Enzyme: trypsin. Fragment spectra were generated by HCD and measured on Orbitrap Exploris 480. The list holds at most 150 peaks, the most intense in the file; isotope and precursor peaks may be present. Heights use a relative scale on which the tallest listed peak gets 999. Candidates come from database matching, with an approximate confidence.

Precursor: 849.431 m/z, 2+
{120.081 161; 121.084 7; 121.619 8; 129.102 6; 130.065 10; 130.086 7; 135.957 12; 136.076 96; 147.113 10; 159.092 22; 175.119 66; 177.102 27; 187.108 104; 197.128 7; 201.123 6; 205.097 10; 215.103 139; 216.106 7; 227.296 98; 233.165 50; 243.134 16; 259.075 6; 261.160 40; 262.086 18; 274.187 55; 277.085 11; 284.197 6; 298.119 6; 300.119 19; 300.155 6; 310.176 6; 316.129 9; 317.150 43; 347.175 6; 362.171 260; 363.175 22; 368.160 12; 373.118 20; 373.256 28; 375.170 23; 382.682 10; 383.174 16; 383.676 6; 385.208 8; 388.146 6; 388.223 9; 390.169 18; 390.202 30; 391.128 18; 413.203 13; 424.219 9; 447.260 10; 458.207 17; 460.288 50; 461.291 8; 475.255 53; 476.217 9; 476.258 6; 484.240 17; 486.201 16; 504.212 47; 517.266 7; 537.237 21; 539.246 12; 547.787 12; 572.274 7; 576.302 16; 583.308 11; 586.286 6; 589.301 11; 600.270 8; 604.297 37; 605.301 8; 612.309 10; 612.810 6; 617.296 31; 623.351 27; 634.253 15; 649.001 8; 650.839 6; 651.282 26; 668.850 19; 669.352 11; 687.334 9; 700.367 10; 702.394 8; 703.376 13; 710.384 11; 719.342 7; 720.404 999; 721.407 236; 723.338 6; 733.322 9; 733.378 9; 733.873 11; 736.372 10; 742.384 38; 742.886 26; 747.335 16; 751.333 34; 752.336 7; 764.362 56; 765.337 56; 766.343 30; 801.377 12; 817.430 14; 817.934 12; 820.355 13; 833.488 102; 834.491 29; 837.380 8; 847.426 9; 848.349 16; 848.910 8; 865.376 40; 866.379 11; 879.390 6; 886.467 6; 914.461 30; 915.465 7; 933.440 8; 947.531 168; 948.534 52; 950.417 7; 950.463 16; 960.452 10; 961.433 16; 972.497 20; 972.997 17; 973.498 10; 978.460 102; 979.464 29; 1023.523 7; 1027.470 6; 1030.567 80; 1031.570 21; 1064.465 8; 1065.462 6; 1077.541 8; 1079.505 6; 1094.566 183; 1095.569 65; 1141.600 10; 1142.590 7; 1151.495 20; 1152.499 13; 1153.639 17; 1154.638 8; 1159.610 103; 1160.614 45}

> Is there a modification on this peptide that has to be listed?
Reportable modification: yes; oxidation on M6.

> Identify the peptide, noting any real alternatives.
1. DVFLEM(ox)NIPYSVVR (prob. 0.99)

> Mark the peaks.
175.119: y1+ | 274.187: y2+ | 373.256: y3+ | 460.288: y4+ | 623.351: y5+ | 720.404: y6+ | 833.488: y7+ | 947.531: y8+ | 1094.566: y9+ | 547.787: y9++ | 612.309: y10++ | 668.850: y11++ | 742.384: y12++ | 215.103: b2+ | 362.171: b3+ | 475.255: b4+ | 604.297: b5+ | 751.333: b6+ | 865.376: b7+ | 978.460: b8+ | 702.394: y6-H2O+ | 703.376: y6-NH3+ | 1030.567: y9-CH4SO+ | 1077.541: y9-NH3+ | 1159.610: y10-CH4SO+ | 710.384: y12-CH4SO++ | 733.378: y12-H2O++ | 733.873: y12-NH3++ | 586.286: b5-H2O+ | 687.334: b6-CH4SO+ | 733.322: b6-H2O+ | 801.377: b7-CH4SO+ | 914.461: b8-CH4SO+ | 960.452: b8-H2O+ | 961.433: b8-NH3+ | 187.108: a2+ | 447.260: a4+ | 576.302: a5+ | 723.338: a6+ | 837.380: a7+ | 950.463: a8+ | 817.430: precursor-CH4SO++ | 233.165: internal FL-CO | 243.134: internal LE | 259.075: internal EM(ox)-H2O | 261.160: internal FL | 262.086: internal M(ox)N | 277.085: internal EM(ox) | 373.118: internal EM(ox)N-H2O | 375.170: internal M(ox)NI | 390.169: internal LEM(ox) | 390.202: internal FLE | 391.128: internal EM(ox)N | 504.212: internal LEM(ox)N | 537.237: internal FLEM(ox) | 120.081: imm F | 136.076: imm Y | 121.084: imm F M+1 | 216.106: b2+ M+1 | 363.175: b3+ M+1 | 461.291: y4+ M+1 | 476.258: b4+ M+1 | 605.301: b5+ M+1 | 612.810: y10++ M+1 | 669.352: y11++ M+1 | 721.407: y6+ M+1 | 742.886: y12++ M+1 | 752.336: b6+ M+1 | 817.934: precursor-CH4SO++ M+1 | 834.491: y7+ M+1 | 866.379: b7+ M+1 | 915.465: b8-CH4SO+ M+1 | 948.534: y8+ M+1 | 979.464: b8+ M+1 | 1031.570: y9-CH4SO+ M+1 | 1095.569: y9+ M+1 | 1160.614: y10-CH4SO+ M+1